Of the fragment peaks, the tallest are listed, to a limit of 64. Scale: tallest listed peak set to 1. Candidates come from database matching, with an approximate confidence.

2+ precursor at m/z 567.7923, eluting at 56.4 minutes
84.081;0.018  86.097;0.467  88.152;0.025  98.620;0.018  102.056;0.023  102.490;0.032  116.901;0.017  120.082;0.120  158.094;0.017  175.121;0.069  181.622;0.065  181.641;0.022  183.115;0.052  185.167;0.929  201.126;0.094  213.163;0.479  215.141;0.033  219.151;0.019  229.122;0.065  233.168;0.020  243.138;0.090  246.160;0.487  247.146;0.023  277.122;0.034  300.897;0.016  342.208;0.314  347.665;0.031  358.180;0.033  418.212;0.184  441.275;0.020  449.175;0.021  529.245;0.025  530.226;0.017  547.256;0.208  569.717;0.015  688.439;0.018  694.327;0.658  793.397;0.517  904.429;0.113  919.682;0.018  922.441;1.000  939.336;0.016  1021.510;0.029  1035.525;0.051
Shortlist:
#1 VIEVFEGDAR - firm, 99%
Mods: none
Theoretical neutral mass: 1133.5717 Da
Mass error: -1.4 ppm
Bonds covered: 8 of 9
Precursor neutral mass: 1133.570 Da
Specificity: one end was not made by the enzyme
Stretches of unproven order: G7-D8
Fragment matches: 175.121 (y1) | 246.160 (y2) | 418.212 (y4) | 547.256 (y5) | 694.327 (y6) | 347.665 (y6^2) | 793.397 (y7) | 922.441 (y8) | 1035.525 (y9) | 213.163 (b2) | 342.208 (b3) | 441.275 (b4) | 158.094 (y1-NH3) | 529.245 (y5-H2O) | 530.226 (y5-NH3) | 904.429 (y8-H2O) | 185.167 (a2) | 201.126 (internal EV-CO) | 215.141 (internal IE-CO) | 219.151 (internal VF-CO) | 229.122 (internal EV) | 243.138 (internal IE) | 247.146 (internal VF) | 277.122 (internal FE) | 449.175 (internal FEGD) | 86.097 (imm. L/I) | 102.056 (imm. E) | 120.082 (imm. F)

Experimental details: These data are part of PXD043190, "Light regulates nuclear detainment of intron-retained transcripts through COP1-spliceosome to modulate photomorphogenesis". Sample organism: Arabidopsis thaliana. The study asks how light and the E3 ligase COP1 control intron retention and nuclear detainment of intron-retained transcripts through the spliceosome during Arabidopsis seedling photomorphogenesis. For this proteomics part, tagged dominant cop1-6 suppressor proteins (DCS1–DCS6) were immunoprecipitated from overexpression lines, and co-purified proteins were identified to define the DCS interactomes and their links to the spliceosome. Digestion was done with trypsin. Mass spectrometer Orbitrap Fusion, fragmentation HCD.